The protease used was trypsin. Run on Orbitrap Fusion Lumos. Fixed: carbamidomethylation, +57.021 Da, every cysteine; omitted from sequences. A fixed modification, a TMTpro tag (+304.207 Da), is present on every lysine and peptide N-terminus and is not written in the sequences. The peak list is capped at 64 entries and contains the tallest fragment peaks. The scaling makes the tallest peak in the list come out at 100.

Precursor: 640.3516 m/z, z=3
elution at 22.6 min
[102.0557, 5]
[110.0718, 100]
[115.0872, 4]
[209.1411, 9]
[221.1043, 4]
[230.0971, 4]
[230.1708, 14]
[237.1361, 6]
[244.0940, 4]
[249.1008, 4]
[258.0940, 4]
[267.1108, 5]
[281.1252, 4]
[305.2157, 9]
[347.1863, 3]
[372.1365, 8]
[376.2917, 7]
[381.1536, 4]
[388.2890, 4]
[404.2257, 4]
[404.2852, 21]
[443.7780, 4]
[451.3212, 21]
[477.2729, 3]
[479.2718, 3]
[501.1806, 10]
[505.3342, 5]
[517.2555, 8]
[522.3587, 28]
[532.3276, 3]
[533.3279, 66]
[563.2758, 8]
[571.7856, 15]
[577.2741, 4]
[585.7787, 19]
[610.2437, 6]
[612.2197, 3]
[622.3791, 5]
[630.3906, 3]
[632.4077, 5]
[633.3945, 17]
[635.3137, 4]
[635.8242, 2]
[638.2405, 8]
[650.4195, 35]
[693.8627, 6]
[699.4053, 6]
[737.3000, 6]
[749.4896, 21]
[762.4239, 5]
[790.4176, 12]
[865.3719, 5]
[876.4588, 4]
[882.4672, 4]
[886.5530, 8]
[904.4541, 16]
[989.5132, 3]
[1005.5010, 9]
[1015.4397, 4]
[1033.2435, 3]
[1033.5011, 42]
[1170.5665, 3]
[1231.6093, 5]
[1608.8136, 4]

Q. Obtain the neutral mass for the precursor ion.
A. 1918.033 Da [(m/z − 1.00728) × 3].

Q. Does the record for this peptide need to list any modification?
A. None.

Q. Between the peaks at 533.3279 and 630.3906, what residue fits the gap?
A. The separation is 97.0627, consistent with proline (P) at residue mass 97.0528.

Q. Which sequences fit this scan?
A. VEPCNEHVQAK (99%)

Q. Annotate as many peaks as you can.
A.
- Imm-E, 102.0557
- Imm-H, 110.0718
- int HV-CO, 209.1411
- int PC-CO, 230.0971
- int HV, 237.1361
- int NE, 244.0940
- int EH-H2O, 249.1008
- int PC, 258.0940
- int EH, 267.1108
- intact tag, 305.2157
- int PCN, 372.1365
- a1, 376.2917
- int NEH, 381.1536
- b1, 404.2852
- y5(2+), 443.7780
- y1, 451.3212
- int EPCN, 501.1806
- a2, 505.3342
- y2, 522.3587
- b2, 533.3279
- b7-NH3(2+), 577.2741
- b7(2+), 585.7787
- b3, 630.3906
- y3-H2O, 632.4077
- y3-NH3, 633.3945
- b8(2+), 635.3137
- int PCNEH, 638.2405
- y3, 650.4195
- y9(2+), 693.8627
- y4, 749.4896
- a4, 762.4239
- b4, 790.4176
- a5, 876.4588
- y5, 886.5530
- b5, 904.4541
- a6, 1005.5010
- b6, 1033.5011
- b7, 1170.5665